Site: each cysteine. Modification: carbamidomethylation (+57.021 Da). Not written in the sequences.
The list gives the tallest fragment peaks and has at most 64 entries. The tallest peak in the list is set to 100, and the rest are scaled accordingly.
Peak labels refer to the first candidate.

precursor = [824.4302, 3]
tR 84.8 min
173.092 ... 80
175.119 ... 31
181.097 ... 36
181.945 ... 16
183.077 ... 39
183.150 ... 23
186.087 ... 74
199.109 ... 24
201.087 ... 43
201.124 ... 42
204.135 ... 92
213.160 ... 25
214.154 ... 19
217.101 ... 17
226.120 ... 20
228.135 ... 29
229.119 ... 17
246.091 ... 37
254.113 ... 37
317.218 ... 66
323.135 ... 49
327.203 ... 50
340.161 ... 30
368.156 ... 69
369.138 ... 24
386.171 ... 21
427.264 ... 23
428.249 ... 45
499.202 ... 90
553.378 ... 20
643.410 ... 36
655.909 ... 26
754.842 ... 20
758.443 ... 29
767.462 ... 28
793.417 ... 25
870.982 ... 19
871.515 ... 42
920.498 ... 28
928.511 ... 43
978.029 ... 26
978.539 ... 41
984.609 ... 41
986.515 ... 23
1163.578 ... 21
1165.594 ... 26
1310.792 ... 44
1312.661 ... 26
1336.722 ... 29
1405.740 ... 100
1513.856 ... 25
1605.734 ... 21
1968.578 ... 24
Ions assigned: y(2)+ (204.135), y(3)+ (317.218), y(6)+ (643.410), y(7)+ (758.443), y(8)+ (871.515), y(9)+ (984.609), y(12)+ (1310.792), y(12)++ (655.909), y(16)++ (870.982), y(17)++ (928.511), y(18)++ (978.029), b(2)+ (201.087), b(4)+ (386.171), y(4)-NH3+ (428.249), y(8)-H2O++ (427.264), b(2)-H2O+ (183.077), b(3)-H2O+ (254.113), b(4)-H2O+ (368.156), b(4)-NH3+ (369.138), b(5)-H2O+ (499.202), a(2)+ (173.092), internal PT-H2O (181.097), internal AN (186.087), internal PT (199.109), internal DL-CO (201.124), internal VQ (228.135), internal DL (229.119), internal NM (246.091), internal PTK (327.203), y(18)++ isotope (978.539)
Plausible peptides:
1. EAANMVDLDSDPTKLLDVVQIGK: 99%
PTMs: none | Chemical formula: C106H179N27O38S | Calculated mass: 2470.2625 Da | Cleavages seen: 12 of 22 | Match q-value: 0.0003 | Neutral mass: 2470.269 Da | Residues whose order the peaks leave open: E1-A2, A3-N4, L8-D11, P12-K14, V18-Q20, G22-K23

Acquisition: The proteins underwent trypsin digestion. The measurements used Q Exactive as the mass spectrometer and HCD for fragmentation.